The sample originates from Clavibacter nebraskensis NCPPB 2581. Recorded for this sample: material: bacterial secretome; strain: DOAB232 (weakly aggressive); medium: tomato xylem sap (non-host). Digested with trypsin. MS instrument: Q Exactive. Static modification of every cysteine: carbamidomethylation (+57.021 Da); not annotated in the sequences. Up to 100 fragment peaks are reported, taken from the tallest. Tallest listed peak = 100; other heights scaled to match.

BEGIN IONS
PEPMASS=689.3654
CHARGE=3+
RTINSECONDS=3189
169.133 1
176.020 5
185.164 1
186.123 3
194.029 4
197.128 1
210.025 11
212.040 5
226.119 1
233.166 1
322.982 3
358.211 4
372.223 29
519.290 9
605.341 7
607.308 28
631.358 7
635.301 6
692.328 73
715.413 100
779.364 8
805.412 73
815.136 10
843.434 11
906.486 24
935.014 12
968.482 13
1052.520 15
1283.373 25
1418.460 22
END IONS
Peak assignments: 372.223 y4 | 519.290 y5 | 715.413 y7 | 358.211 y7(2+) | 1052.520 b11 | 186.123 y2-H2O | 185.164 a2 | 226.119 internal PAG
Candidate: VLAGDAPEGLEEGLPVFPAGK
Probability: 0.60
Lower-ranked matches: none in contention